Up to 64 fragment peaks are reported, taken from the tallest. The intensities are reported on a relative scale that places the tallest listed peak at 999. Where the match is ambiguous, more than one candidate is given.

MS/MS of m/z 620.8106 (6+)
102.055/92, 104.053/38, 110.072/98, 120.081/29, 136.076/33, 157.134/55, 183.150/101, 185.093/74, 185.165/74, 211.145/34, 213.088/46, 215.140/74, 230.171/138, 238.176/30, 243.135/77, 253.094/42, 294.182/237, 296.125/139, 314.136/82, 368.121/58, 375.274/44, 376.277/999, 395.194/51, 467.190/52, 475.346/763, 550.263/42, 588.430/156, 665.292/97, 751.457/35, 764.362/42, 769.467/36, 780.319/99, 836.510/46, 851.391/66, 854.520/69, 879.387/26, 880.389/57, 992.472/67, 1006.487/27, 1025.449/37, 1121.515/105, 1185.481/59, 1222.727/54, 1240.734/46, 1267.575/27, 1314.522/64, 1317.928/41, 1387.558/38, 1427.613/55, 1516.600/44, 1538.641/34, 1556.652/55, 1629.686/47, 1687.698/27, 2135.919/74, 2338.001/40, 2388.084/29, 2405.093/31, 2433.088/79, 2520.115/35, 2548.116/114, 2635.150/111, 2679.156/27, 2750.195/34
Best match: DPTVHDDVLELEMDELNRHEC[Carbamidomethyl]MAPLTALVK[TMT6plex], 99%
Precursor error: -0.2 ppm; Bonds covered: 15 of 29; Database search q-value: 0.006; From protein: DNA-dependent protein kinase catalytic subunit (PRKDC, P78527); Location: 2073-2102; Measured neutral mass: 3718.820 Da
Ions assigned: Imm-E (102.055), Imm-M (104.053), Imm-H (110.072), internal PL-CO (183.150), a2 (185.093), internal PL (211.145), b2 (213.088), internal LT (215.140), tag ion (230.171), y2(2+) (238.176), internal LE (243.135), internal HD (253.094), b3-H2O (296.125), b3 (314.136), internal HDD (368.121), y1 (376.277), b4-H2O (395.194), internal VHDD (467.190), y2 (475.346), b5 (550.263), y3 (588.430), b6 (665.292), b7 (780.319), a8 (851.391), b8 (879.387), b9 (992.472), b10 (1121.515), b20 (2388.084), a21 (2520.115), b21 (2548.116), b22 (2679.156), b23 (2750.195)

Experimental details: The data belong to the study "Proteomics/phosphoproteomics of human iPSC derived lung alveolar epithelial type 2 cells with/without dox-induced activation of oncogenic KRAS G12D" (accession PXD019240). Organism(s): Homo sapiens. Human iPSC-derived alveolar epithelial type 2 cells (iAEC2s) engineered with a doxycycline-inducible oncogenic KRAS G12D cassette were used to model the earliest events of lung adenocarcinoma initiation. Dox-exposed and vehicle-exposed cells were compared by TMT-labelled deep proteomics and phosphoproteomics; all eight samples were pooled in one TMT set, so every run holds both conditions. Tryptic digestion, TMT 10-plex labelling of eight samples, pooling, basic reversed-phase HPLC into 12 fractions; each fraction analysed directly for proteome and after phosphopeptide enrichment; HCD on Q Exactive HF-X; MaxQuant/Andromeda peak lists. The protease used was trypsin. Acquisition was done on Q Exactive HF-X. These are deconvoluted peaks, so an ion of higher charge, the precursor included, can appear at its 1+ m/z.